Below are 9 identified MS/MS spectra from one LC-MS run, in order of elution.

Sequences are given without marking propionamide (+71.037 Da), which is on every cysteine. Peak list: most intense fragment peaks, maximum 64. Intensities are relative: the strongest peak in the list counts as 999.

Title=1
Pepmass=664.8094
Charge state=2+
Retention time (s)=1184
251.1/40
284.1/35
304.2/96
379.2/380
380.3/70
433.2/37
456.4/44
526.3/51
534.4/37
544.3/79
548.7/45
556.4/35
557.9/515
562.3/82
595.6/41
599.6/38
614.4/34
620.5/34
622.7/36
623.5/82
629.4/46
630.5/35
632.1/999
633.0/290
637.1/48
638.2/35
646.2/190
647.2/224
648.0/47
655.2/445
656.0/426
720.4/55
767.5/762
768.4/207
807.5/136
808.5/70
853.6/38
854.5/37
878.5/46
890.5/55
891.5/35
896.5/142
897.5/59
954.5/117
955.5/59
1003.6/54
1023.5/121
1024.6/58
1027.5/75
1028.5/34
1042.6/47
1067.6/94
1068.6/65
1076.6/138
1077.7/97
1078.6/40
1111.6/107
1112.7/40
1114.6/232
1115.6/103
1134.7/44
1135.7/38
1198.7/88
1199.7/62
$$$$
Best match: TLSMEPGHEEAK [99%]
PTMs: none
Intensity explained: 35%
Peak identities: 433.2 b4; 534.4 a5; 544.3 b5-18; 557.9 y10^2; 562.3 b5; 614.4 y11^2; 767.5 y7; 768.4 y7 M+1; 853.6 b8; 878.5 y8-18; 896.5 y8; 897.5 y8 M+1; 954.5 a9; 1027.5 y9; 1028.5 y9 M+1; 1111.6 b10; 1112.7 b10 M+1; 1114.6 y10; 1115.6 y10 M+1

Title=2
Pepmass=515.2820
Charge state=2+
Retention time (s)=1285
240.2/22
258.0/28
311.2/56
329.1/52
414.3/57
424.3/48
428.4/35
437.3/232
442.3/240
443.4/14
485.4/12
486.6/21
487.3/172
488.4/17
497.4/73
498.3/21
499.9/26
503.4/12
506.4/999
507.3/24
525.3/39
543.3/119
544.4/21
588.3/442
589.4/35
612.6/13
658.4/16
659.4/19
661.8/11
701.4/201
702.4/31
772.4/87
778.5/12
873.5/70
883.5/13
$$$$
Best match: GVTALTPNEK [99%]
PTMs: none
Intensity explained: 91%
Peak identities: 240.2 b3-18; 311.2 b4-18; 329.1 b4; 414.3 a5; 424.3 b5-18; 428.4 y8-18^2; 437.3 y8^2; 442.3 b5; 443.4 b5 M+1; 487.3 y4; 488.4 y4 M+1; 506.4 precursor-18^2; 525.3 b6-18; 543.3 b6; 544.4 b6 M+1; 588.3 y5; 589.4 y5 M+1; 701.4 y6; 702.4 y6 M+1; 772.4 y7; 873.5 y8; 883.5 b9

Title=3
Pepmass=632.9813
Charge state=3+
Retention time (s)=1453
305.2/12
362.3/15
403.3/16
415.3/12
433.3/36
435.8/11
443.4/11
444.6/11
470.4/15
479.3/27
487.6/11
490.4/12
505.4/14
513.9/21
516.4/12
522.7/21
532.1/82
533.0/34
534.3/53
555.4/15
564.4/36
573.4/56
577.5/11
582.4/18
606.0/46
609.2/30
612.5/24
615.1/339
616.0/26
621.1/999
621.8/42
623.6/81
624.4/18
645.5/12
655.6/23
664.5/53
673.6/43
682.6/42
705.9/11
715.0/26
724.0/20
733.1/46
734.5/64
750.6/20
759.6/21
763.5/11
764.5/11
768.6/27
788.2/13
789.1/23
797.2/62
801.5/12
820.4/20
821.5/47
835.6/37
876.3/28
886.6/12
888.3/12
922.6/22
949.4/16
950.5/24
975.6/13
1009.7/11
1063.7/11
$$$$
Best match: FHVTTSAGSSSTTVTAGGTK [99%]
PTMs: none
Intensity explained: 18%
Peak identities: 433.3 y5; 479.3 b10-18^2; 532.1 b11^2; 534.3 y6; 573.4 b12-18^2; 623.6 b13-18^2; 733.1 b15^2; 734.5 y8; 768.6 b16^2; 835.6 y9; 922.6 y10

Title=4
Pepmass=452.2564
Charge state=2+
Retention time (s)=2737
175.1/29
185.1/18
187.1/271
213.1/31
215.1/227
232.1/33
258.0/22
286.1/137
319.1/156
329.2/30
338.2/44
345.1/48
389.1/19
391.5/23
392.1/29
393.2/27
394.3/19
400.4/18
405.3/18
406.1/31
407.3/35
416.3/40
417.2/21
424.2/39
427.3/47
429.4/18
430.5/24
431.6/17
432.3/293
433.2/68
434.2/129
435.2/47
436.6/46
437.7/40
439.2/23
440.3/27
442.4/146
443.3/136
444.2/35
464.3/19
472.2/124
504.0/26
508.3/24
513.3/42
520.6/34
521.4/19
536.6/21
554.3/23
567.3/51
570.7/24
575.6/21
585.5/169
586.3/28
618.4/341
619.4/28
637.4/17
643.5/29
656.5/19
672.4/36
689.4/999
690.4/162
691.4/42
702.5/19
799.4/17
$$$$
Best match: TLAWLSGR [99%]
PTMs: none
Intensity explained: 66%
Peak identities: 175.1 y1; 187.1 a2; 215.1 b2 or y2-17; 232.1 y2; 286.1 b3; 319.1 y3; 345.1 y6^2; 432.3 y4; 433.2 y4 M+1; 472.2 b4; 567.3 b5-18; 585.5 b5; 586.3 b5 M+1; 618.4 y5; 619.4 y5 M+1; 689.4 y6; 690.4 y6 M+1

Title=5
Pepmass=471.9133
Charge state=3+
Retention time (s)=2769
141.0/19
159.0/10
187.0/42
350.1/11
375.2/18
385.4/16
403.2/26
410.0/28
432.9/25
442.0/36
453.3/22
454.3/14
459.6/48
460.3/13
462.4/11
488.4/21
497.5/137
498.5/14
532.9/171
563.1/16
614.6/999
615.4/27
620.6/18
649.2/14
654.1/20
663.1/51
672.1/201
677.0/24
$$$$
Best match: ADYAETVELFKK [90%]
PTMs: none
Intensity explained: 82%
Peak identities: 187.0 b2; 403.2 b4-18; 410.0 y10^3; 432.9 y7^2; 497.5 y8^2; 532.9 y9^2; 614.6 y10^2; 663.1 y11-18^2; 672.1 y11^2

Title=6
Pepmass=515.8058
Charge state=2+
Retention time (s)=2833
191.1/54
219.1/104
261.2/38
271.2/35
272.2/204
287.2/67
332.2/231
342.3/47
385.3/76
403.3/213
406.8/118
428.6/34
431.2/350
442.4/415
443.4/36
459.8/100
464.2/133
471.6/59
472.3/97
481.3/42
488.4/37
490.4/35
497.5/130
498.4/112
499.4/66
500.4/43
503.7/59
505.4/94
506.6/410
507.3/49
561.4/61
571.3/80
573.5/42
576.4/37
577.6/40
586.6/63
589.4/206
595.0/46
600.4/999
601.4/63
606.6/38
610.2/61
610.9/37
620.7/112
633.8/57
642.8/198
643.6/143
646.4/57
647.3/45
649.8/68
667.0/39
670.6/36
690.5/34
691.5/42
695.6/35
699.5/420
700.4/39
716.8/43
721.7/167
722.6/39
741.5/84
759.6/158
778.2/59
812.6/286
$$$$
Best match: FALVSAGLPR [99%]
PTMs: none
Intensity explained: 62%
Peak identities: 191.1 a2; 219.1 b2; 272.2 y2; 332.2 b3; 385.3 y3; 403.3 a4; 406.8 y8^2; 431.2 b4; 442.4 y4; 443.4 y4 M+1; 506.6 precursor-18^2; 571.3 b6-18; 589.4 b6; 600.4 y6; 601.4 y6 M+1; 646.4 b7; 699.5 y7; 700.4 y7 M+1; 741.5 b8-18; 759.6 b8; 812.6 y8

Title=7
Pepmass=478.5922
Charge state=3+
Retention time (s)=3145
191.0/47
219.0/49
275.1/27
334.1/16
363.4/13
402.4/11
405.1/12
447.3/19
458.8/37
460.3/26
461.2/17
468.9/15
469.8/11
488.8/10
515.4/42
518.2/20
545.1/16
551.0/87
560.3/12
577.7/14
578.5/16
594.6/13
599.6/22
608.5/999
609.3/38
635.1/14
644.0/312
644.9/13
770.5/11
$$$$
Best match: FADAILNEIGDKK [99%]
PTMs: none
Intensity explained: 84%
Peak identities: 191.0 a2; 219.0 b2; 275.1 y2; 458.8 y8^2; 515.4 y9^2; 518.2 b5; 551.0 y10^2; 608.5 y11^2; 644.0 y12^2

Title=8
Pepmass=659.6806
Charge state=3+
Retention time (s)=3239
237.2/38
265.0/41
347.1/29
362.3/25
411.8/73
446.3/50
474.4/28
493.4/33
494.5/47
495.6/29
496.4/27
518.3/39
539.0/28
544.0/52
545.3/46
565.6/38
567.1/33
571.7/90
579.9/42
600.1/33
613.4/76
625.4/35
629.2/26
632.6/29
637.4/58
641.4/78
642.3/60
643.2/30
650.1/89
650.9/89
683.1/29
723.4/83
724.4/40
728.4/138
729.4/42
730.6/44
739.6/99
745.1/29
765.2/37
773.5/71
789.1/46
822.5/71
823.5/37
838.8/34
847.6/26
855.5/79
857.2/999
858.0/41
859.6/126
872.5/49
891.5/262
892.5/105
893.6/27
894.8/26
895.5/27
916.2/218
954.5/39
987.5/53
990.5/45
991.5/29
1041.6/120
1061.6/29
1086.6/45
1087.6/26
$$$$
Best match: TYPGVSPTIAVYDPQGALK [90%]
PTMs: none
Intensity explained: 51%
Peak identities: 237.2 a2; 265.0 b2; 362.3 b3; 518.3 b5; 613.4 y6; 728.4 y7; 729.4 y7 M+1; 857.2 y17^2; 859.6 b17^2; 891.5 y8; 892.5 y8 M+1; 916.2 b18^2; 987.5 b10; 990.5 y9; 991.5 y9 M+1; 1061.6 y10; 1086.6 b11; 1087.6 b11 M+1

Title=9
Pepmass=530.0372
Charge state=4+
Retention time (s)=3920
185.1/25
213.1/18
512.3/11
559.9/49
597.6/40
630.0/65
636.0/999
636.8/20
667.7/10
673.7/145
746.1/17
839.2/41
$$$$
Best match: VIDIWTHTTDKVSDLVFK [90%]
PTMs: none
Intensity explained: 91%
Peak identities: 185.1 a2; 213.1 b2; 559.9 y14^3; 597.6 y15^3; 636.0 y16^3; 673.7 y17^3; 839.2 y14^2

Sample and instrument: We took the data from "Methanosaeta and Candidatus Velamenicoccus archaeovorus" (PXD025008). Experimental condition: run type: fraction series; organism: Methanosaeta and Candidatus Velamenicoccus archaeovorus (enrichment culture); material: cells; medium: methanogenic medium with limonene as carbon source; extract: 10 000 S pellet (10kS cells); fraction: gel slice 02. The proteins underwent trypsin digestion. Instrument and fragmentation method: LTQ Orbitrap Velos, CID. Expect fragment mass errors of up to 0.5 m/z.